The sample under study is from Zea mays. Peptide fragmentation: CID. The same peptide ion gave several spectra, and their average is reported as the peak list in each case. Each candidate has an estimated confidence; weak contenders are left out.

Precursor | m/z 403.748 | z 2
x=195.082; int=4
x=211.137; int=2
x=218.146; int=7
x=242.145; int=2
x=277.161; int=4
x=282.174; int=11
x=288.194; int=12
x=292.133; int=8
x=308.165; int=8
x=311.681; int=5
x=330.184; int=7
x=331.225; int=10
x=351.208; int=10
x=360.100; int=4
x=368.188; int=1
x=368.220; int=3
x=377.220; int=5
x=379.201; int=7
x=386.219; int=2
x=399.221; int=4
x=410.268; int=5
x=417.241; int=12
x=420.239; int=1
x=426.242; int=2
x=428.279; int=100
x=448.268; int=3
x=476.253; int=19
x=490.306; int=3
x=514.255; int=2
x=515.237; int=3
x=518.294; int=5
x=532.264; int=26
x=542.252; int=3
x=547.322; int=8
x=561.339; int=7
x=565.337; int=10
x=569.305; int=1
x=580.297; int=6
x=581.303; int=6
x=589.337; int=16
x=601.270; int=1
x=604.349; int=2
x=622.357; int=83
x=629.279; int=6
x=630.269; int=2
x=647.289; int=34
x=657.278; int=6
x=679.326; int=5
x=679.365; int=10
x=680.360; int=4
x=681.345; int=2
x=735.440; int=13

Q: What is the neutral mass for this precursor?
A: Evaluating 2 × (m/z − 1.00728) gives 805.481 Da.

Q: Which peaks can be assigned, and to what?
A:
- y2 +AK, 218.146
- y3 +L, 331.225
- y4 +P, 428.279
- y5 +H, 565.337
- y6 +G, 622.357
- y6++, 311.681
- y7 +I, 735.440
- y7++, 368.220
- b3 +AIG, 242.145
- b4 +H, 379.201
- b5 +P, 476.253
- b6 +L, 589.337
- y4-H2O, 410.268
- a4, 351.208
- a6, 561.339
- internal GH, 195.082
- internal PL, 211.137
- internal PLA, 282.174
- internal GHP, 292.133
- internal IGH, 308.165

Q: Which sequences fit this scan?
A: AIGHPLAK
Certainty: very high
Next best: -